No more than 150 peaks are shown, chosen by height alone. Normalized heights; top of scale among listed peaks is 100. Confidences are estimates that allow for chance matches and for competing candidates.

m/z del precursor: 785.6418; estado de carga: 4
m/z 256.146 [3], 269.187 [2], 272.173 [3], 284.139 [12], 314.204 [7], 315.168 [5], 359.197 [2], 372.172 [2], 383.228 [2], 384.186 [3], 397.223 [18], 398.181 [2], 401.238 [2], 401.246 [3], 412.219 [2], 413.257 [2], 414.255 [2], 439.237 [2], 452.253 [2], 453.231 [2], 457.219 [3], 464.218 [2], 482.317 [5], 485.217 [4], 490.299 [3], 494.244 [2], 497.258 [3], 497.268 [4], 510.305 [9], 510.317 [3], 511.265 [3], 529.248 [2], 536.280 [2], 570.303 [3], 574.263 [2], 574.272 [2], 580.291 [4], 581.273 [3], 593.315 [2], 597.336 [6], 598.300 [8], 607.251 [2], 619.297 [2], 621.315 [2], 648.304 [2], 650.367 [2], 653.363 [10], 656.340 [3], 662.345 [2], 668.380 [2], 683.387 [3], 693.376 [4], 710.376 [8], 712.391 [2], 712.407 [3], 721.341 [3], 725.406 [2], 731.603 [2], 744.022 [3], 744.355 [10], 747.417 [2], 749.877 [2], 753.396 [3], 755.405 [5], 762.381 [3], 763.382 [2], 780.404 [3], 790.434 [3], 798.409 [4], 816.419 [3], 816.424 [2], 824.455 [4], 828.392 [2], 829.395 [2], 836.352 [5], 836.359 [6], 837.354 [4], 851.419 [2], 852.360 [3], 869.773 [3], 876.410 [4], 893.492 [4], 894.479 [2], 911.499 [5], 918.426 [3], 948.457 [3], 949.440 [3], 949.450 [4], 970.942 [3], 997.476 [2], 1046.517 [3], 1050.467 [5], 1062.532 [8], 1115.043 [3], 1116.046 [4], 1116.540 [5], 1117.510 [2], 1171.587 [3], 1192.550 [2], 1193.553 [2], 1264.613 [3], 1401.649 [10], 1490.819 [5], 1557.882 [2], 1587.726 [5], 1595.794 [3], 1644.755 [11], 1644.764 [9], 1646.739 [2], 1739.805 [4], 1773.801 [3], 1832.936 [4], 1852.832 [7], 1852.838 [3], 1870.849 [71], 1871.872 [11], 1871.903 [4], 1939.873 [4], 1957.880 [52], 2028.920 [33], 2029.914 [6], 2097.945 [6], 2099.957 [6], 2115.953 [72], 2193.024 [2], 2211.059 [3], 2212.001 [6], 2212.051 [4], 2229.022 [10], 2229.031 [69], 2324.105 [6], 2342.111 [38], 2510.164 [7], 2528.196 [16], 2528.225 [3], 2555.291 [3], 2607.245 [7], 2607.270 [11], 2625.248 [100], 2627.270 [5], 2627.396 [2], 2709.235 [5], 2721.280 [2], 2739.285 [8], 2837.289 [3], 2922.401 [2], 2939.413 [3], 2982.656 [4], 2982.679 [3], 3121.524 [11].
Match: SILSNPWILSASPEGWHSDGTNHYTITR - 0.99
Modified residues: none
Molecular formula: C140H207N39O44
Bonds covered: 18 of 27
Protein match: T9SS C-terminal target domain-containing protein (D1632_13320, A0A3M7L755)
Organism: Chryseobacterium nematophagum
Precursor neutral mass: 3138.538 Da
Order not fixed by the main ion series: S1-I2, H17-D19, G20-H23, T25-R28
Assignments: 2625.248 [y23]; 2115.953 [y19]; 1870.849 [y16]; 2229.031 [y20]; 1957.880 [y17]; 2342.111 [y21]; 2028.920 [y18]; 397.223 [internal PWI]; 2528.196 [y22]; 284.139 [internal PW]; 1644.755 [y14]; 1401.649 [y12]; 653.363 [y5]; 510.305 [internal PWIL]; 1062.532 [y9]; 2739.285 [y24]; 2607.245 [y23-H2O]; 314.204 [b3]; 2029.914 [y18 isotope]; 597.336 [internal PWILS]; 2324.105 [y21-H2O]; 2097.945 [y19-H2O]; 2212.001 [y20-NH3]; 1587.726 [y13]; 315.168 [internal LSN]; 911.499 [b8]; 485.217 [internal SNPW]; 497.268 [b5-H2O]; 1939.873 [y17-H2O]; 893.492 [b8-H2O]; 798.409 [b7]; 1773.801 [y15]; 490.299 [y4]; 1852.838 [y16-H2O]; 256.146 [internal PW-CO]; 780.404 [b7-H2O]; 2939.413 [y26]; 511.265 [internal NPWI]; 894.479 [b8-NH3]; 383.228 [b4-H2O]; 401.238 [b4]; 2721.280 [y24-H2O]; 2922.401 [y26-NH3]; 412.219 [internal LSNP]; 398.181 [internal NPW]; 413.257 [internal WIL]; 668.380 [internal PWILSA]
Another precursor seems to contribute: TLYGWIDFNNNGR/2 at m/z 785.38, with 574.272 [y5]; 721.341 [y6]; 949.450 [y8]; 1192.550 [y10]

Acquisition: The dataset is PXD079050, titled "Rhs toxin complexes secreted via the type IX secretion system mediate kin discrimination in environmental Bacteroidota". The sample was prepared from Chryseobacterium nematophagum. Recorded for this sample: material: culture supernatant (secreted proteins); genotype: wild type; time: overnight culture; extract: TCA precipitation. For digestion, trypsin was used. MS used: timsTOF HT.